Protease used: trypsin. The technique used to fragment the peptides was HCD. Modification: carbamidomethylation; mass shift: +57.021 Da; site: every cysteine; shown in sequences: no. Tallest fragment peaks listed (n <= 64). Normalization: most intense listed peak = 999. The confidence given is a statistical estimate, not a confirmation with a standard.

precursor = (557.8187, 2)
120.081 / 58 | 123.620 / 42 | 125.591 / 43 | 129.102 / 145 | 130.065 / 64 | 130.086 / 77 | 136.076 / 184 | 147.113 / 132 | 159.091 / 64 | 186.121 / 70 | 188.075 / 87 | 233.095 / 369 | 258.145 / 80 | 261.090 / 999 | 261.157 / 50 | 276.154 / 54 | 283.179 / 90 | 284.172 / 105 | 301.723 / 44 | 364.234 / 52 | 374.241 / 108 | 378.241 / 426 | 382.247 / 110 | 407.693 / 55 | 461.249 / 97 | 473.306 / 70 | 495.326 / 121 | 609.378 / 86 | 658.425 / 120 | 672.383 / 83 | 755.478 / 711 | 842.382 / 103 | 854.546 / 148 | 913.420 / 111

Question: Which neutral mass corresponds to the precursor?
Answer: Subtract 1.00728 from the m/z and multiply the result by 2: 1113.623 Da.

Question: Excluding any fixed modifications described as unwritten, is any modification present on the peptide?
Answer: No modifications to list.

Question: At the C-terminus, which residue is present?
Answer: Lysine, written K.

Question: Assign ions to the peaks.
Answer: 261.09 [b2], 755.48 [y8], 378.24 [y8^2+], 233.10 [a2], 854.55 [y9], 129.10 [y1-H2O], 147.11 [y1], 495.33 [internal PGKVI], 658.43 [y7], 382.25 [internal VPGK], 374.24 [y4], 283.18 [internal PGK], 130.09 [y1-NH3], 473.31 [y5], 261.16 [y3]

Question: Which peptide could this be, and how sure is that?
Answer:
- MEVPGKVIGGK	99%

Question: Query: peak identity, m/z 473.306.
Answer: The ion y5 gives the peak at m/z 473.306; it corresponds to the last 5 residues (VIGGK), charge 1+.

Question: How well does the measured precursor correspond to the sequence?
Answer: The theoretical m/z is 557.8181, which gives an error of +1.1 ppm.

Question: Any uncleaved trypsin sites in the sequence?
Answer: The number of missed sites is 1: after K6.

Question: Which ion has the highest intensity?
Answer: m/z: 261.090 | Ion: b2 | Description: the first 2 residues (ME), charge 1+